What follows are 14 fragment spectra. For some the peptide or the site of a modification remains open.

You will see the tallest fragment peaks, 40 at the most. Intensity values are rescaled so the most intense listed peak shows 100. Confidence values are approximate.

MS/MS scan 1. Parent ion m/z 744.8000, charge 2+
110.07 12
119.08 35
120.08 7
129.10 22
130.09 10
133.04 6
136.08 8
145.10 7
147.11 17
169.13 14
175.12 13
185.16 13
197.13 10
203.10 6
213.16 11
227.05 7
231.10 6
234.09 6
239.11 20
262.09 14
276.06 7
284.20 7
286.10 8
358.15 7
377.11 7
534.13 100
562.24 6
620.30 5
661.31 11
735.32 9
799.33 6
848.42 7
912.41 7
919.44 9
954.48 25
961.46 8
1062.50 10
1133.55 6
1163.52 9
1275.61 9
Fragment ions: 129.10 y1-H2O; 130.09 y1-NH3; 133.04 imm(C(cam)); 147.11 y1; 234.09 a2; 262.09 b2; 377.11 b3; 620.30 y5-CH4SO; 735.32 y6-CH4SO; 799.33 y6; 848.42 y7-CH4SO; 912.41 y7; 919.44 y8-CH4SO; 1163.52 y10-CH4SO
ID: TC(+57.02)DEALDW(+3.99)M(+15.99)AEK
Est. probability: 35%

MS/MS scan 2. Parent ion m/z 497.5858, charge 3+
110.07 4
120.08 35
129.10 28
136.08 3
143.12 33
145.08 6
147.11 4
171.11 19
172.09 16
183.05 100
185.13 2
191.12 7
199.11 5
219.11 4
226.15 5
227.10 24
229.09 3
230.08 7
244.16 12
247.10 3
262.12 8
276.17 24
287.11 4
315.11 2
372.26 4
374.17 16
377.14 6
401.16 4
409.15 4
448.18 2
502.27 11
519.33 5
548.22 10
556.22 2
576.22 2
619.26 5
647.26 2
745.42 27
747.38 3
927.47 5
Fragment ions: 129.10 y1-H2O; 147.11 y1; 185.13 b2; 226.15 y2-H2O; 244.16 y2; 372.26 y3
ID: ALETTSNASENKPK with an M+1 precursor
Est. probability: 25%

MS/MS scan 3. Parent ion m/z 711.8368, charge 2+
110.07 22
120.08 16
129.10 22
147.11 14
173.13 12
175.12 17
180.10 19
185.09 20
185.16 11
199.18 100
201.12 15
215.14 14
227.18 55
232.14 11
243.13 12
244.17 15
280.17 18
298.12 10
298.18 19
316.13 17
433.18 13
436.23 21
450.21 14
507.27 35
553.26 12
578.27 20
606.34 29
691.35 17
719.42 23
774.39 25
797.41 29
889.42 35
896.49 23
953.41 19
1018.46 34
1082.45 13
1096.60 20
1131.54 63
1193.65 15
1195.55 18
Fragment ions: 129.10 y1-H2O; 147.11 y1; 244.17 y2; 298.12 b3-H2O; 316.13 b3; 797.41 y7-H3PO4; 896.49 y8-H3PO4; 1096.60 y10-H3PO4; 1193.65 y11-H3PO4
ID: MPSLVNIQES(+79.97)PK
Est. probability: 90%

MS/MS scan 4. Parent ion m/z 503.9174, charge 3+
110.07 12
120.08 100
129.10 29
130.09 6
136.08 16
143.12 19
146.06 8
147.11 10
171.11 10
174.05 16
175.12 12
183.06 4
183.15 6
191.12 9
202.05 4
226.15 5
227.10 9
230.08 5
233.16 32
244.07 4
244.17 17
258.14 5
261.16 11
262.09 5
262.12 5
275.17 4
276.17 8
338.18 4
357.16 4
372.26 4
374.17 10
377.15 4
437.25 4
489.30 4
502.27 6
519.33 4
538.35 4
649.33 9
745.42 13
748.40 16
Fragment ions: 120.08 imm(F); 129.10 y1-H2O; 130.09 y1-NH3; 143.12 a2; 147.11 y1; 171.11 b2; 226.15 y2-H2O; 244.17 y2; 372.26 y3; 374.17 PEF internal; 377.15 FND internal; 502.27 PEFK internal; 519.33 y4; 745.42 y6
ID: VAFNDW(+31.99)PEFKPK
Est. probability: 85%

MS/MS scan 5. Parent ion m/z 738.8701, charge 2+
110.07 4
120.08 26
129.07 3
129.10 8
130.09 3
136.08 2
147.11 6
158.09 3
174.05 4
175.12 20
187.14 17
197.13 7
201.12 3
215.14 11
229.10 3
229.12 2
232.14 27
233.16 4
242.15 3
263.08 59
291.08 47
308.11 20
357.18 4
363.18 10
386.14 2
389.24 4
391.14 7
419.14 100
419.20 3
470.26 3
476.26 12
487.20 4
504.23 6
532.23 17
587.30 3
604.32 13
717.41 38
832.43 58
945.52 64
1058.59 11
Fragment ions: 120.08 imm(F); 158.09 y1-NH3; 175.12 y1; 201.12 LD-CO internal; 229.12 LD internal; 232.14 y2; 242.15 QI internal; 263.08 a2; 291.08 b2; 357.18 DLQ internal; 363.18 y3; 391.14 a3; 419.14 b3; 470.26 QILD internal; 476.26 y4; 504.23 a4; 532.23 b4; 604.32 y5; 717.41 y6; 832.43 y7; 945.52 y8; 1058.59 y9
ID: C(+39.99)FQILDLQLMGR
Est. probability: 75%

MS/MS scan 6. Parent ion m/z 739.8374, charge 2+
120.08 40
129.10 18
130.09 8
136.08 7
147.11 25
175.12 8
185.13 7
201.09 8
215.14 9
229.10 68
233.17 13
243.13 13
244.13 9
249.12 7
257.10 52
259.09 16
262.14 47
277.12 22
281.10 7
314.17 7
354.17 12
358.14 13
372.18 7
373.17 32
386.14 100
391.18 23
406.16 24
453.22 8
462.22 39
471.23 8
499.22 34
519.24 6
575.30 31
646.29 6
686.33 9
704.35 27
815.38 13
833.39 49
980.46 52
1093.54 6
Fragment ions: 120.08 imm(F); 129.10 y1-H2O; 130.09 y1-NH3; 147.11 y1; 185.13 LA internal; 201.09 AE internal; 215.14 LE-CO internal; 229.10 a2; 243.13 LE internal; 244.13 y2-H2O; 249.12 FE-CO internal; 257.10 b2; 259.09 EE internal; 262.14 y2; 277.12 FE internal; 314.17 ELA internal; 354.17 EEL-H2O internal; 358.14 a3; 372.18 EEL internal; 373.17 y3-H2O; 386.14 b3; 391.18 y3; 406.16 FEE internal; 462.22 y4; 471.23 a4; 499.22 b4; 519.24 ELFE internal; 575.30 y5; 646.29 b5; 686.33 y6-H2O; 704.35 y6; 815.38 y7-H2O; 833.39 y7; 980.46 y8; 1093.54 y9
ID: C(+39.99)LELFEELAEDK
Est. probability: 75%

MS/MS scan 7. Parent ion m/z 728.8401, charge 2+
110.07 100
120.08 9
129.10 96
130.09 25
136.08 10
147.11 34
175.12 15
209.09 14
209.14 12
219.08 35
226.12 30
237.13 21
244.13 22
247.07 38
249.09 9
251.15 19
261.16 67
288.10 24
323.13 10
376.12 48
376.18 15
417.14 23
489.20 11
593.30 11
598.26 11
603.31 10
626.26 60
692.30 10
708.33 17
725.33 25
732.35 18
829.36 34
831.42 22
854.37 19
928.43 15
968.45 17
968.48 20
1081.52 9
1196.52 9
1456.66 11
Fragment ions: 110.07 imm(H); 129.10 y1-H2O; 130.09 y1-NH3; 147.11 y1; 209.14 HV-CO internal; 219.08 a2; 237.13 HV internal; 244.13 y2-NH3; 247.07 b2; 251.15 LH internal; 261.16 y2; 376.12 b3; 376.18 y3; 489.20 b4; 598.26 a5; 603.31 y5; 626.26 b5; 725.33 b6; 732.35 y6; 831.42 y7; 854.37 b7; 968.48 y8; 1196.52 b10
ID: (+27.99)-SMELHVENLDNK
Est. probability: 80%
Not ruled out: S(+27.99)MELHVENLDNK, 5%
The fragments leave the site open.

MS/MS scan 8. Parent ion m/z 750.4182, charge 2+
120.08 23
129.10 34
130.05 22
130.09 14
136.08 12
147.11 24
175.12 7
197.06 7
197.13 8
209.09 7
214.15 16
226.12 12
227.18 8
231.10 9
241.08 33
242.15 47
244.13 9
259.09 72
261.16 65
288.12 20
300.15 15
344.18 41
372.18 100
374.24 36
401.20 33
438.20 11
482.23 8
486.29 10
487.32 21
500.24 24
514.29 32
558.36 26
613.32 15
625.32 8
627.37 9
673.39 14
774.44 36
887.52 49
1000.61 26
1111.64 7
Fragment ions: 129.10 y1-H2O; 130.05 b1; 130.09 y1-NH3; 147.11 y1; 214.15 IQ-CO internal; 227.18 IL internal; 231.10 a2; 241.08 b2-H2O; 242.15 IQ internal; 244.13 y2-NH3; 259.09 b2; 261.16 y2; 288.12 TDA internal; 300.15 DAL internal; 344.18 a3; 372.18 b3; 374.24 y3; 401.20 LTDA internal; 482.23 b4-H2O; 487.32 y4; 500.24 b4; 558.36 y5; 613.32 b5; 673.39 y6; 774.44 y7; 887.52 y8; 1000.61 y9; 1111.64 y10-NH3
ID: (+27.99)-TEIQILTDALLNK
Est. probability: 85%

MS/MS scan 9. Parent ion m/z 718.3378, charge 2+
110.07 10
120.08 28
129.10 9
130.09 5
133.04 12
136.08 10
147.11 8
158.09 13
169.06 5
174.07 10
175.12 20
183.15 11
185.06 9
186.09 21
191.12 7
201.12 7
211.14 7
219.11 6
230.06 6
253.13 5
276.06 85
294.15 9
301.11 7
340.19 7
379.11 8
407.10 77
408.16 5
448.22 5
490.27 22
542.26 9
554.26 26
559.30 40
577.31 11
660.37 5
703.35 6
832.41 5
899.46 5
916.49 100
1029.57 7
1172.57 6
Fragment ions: 133.04 a1; 158.09 y1-NH3; 175.12 y1; 183.15 IP-CO internal; 201.12 VT internal; 211.14 IP internal; 276.06 b2; 340.19 PIE internal; 379.11 a3; 407.10 b3; 542.26 PIEW(+15.99) internal; 559.30 y4-H2O; 577.31 y4; 899.46 y7-NH3; 916.49 y7; 1029.57 y8
ID: C(+57.02)DMIPIEW(+15.99)VTR
Est. probability: 70%

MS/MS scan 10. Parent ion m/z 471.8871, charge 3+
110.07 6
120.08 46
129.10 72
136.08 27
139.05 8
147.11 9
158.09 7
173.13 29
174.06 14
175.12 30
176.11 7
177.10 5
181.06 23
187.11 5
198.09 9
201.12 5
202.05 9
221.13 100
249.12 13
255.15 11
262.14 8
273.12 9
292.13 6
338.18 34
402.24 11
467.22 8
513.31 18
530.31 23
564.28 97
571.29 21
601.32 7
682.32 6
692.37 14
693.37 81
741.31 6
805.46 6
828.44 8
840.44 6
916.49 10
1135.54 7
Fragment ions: 136.08 imm(Y); 158.09 y1-NH3; 175.12 y1; 198.09 b2-CH4SO; 338.18 y2; 467.22 y3; 564.28 y4; 692.37 y5; 805.46 y6; 916.49 y7-H2O; 1135.54 y8-NH3
ID: NM(+15.99)W(+31.99)ELKPEYR
Est. probability: 90%

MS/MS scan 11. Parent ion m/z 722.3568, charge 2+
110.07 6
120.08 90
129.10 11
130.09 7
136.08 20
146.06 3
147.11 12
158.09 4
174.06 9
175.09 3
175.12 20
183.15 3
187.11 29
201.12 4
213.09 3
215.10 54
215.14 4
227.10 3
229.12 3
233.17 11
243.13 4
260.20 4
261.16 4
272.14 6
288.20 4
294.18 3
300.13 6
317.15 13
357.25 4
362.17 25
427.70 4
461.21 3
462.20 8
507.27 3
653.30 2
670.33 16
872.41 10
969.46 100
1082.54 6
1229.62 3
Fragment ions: 120.08 imm(F); 136.08 imm(Y); 158.09 y1-NH3; 175.12 y1; 187.11 a2; 215.10 b2; 233.17 FL-CO internal; 261.16 FL internal; 272.14 PW(+15.99)-CO internal; 300.13 PW(+15.99) internal; 362.17 b3; 507.27 y4; 653.30 y5-NH3; 670.33 y5; 872.41 y6; 969.46 y7; 1082.54 y8; 1229.62 y9
ID: DVFLPW(+15.99)YNAFR
Est. probability: 75%

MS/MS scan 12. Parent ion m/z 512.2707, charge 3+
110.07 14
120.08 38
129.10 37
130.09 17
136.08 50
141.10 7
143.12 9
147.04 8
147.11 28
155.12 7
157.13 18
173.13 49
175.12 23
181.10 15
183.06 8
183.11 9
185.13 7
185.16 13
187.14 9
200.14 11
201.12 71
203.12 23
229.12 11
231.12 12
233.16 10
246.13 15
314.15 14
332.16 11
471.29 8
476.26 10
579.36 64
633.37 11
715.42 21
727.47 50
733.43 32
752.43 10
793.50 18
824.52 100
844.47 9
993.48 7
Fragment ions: 129.10 y1-H2O; 130.09 y1-NH3; 147.11 y1; 201.12 a2; 229.12 b2; 715.42 y6
ID: DLLSDM(+15.99)KPVC(+57.02)LVK with an M+1 precursor
Est. probability: 50%

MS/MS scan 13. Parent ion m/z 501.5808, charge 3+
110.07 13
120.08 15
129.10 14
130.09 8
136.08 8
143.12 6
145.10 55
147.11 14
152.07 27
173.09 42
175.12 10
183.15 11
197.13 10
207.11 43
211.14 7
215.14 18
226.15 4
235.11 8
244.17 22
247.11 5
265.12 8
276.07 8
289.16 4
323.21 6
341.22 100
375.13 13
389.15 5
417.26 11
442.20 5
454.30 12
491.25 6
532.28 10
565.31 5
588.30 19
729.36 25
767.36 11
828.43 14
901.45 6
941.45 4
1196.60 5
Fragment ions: 129.10 y1-H2O; 130.09 y1-NH3; 147.11 y1; 215.14 a2; 417.26 y3; 532.28 y4; 1196.60 y10-CH4SO
ID: ELPLM(+15.99)QQDN(+0.98)NRK
Est. probability: 55%

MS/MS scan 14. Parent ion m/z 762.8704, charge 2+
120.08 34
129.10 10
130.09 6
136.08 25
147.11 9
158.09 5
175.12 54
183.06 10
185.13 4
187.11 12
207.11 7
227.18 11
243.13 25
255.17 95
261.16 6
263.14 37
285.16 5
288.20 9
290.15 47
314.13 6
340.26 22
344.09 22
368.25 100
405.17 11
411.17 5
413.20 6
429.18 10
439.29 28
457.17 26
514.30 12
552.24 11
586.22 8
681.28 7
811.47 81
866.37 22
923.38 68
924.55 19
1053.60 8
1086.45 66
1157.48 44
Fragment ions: 120.08 imm(F); 136.08 imm(Y); 158.09 y1-NH3; 175.12 y1; 185.13 LA internal; 227.18 a2; 255.17 b2; 290.15 y2; 340.26 a3; 368.25 b3; 405.17 y3; 439.29 b4; 552.24 y4; 681.28 y5; 866.37 y7; 923.38 y8; 1086.45 y9; 1157.48 y10
ID: (+27.99)-LLLAYGGQEFDDR
Est. probability: 85%

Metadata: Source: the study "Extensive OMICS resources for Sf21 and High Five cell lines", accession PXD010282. Species listed for the study: Spodoptera frugiperda and Trichoplusia ni. enzyme=trypsin. These are deconvoluted peaks, so an ion of higher charge, the precursor included, can appear at its 1+ m/z.